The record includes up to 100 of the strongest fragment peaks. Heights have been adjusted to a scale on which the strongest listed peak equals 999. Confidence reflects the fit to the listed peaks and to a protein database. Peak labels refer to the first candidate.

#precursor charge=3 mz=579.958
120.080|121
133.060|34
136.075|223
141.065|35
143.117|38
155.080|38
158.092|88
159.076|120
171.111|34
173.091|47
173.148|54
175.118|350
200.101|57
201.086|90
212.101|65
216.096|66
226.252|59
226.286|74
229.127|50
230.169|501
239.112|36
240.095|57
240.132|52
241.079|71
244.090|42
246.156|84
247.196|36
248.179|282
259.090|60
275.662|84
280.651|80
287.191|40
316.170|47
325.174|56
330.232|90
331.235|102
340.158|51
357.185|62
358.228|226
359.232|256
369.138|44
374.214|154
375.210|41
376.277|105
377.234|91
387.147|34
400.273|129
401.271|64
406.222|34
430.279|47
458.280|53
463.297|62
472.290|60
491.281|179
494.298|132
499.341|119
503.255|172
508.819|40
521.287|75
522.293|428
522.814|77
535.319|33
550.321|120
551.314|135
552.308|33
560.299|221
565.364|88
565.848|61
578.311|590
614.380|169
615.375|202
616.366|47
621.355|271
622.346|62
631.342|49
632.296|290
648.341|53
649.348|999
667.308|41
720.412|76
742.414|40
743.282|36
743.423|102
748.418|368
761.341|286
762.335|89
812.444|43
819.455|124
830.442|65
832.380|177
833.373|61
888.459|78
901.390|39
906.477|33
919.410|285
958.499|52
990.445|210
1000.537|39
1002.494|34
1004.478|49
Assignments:
175.12  y1
246.16  y2
374.21  y3
503.26  y4
632.30  y5
761.34  y6
832.38  y7
919.41  y8
990.45  y9
377.23  b1
491.28  b2
578.31  b3
649.35  b4
748.42  b5
819.46  b6
906.48  b7
158.09  y1-NH3
229.13  y2-NH3
357.19  y3-NH3
901.39  y8-H2O
560.30  b3-H2O
631.34  b4-H2O
550.32  a3
621.36  a4
141.07  int(SA-H2O)
143.12  int(AV-CO)
159.08  int(SA)
171.11  int(AV)
173.09  int(AE-CO)
200.10  int(QA)
201.09  int(AE)
241.08  int(EE-H2O)
259.09  int(EE)
369.14  int(EEQ-H2O)
387.15  int(EEQ)
120.08  F immonium
230.17  tag ion
Peptide call: [+229.1629]-FNSAVASAEEEQAR
Certainty: 99%
Modified residues: a TMT 6/10/11-plex tag on the N-terminus | Intensity explained: 55% | Cleavages seen: 13 of 13 | Measured neutral mass: 1736.852 Da | Cleavage: one end was not made by the enzyme | Order taken from the database: none

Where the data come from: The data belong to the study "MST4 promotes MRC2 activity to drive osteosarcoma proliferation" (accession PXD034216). Sample organism: Homo sapiens. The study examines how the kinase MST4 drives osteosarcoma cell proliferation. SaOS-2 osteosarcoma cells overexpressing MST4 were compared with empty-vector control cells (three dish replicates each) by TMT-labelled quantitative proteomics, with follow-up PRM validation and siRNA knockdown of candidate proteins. Sample conditions: strain: SaOS-2; material: osteosarcoma cells; tmt mix: MST4 overexpression and empty vector control, three replicates each. The digesting enzyme was trypsin. Instrument and fragmentation method: Orbitrap Fusion, HCD.